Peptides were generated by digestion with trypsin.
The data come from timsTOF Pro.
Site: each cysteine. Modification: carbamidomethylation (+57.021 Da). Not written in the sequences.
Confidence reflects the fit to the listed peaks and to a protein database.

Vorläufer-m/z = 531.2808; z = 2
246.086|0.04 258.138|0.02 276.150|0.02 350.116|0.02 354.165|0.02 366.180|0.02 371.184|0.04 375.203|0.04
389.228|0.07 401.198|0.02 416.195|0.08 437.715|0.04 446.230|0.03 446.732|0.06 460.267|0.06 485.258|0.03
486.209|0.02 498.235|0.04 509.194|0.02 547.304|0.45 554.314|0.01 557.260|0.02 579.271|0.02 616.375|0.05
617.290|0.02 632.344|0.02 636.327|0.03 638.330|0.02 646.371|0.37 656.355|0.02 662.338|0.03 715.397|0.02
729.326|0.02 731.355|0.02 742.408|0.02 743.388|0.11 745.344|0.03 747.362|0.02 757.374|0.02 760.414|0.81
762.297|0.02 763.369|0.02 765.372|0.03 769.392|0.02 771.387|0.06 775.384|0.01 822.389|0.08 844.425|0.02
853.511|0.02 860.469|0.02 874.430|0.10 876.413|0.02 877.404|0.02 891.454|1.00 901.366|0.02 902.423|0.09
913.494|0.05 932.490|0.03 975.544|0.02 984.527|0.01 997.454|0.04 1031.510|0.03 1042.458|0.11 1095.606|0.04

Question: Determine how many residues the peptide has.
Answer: 10 amino acid residues.

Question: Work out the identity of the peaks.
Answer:
- 276.150: y2
- 547.304: y5
- 646.371: y6
- 760.414: y7
- 891.454: y8
- 446.230: y8^2+
- 416.195: b4
- 742.408: y7-18
- 743.388: y7-17
- 874.430: y8-17
- 437.715: y8-17^2+
- 498.235: b5-17
- 769.392: b8-17
- 401.198: internal SALE

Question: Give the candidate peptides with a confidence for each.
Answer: GIMNVSALEK
Confidence in the match: very high
Alternative assignments: none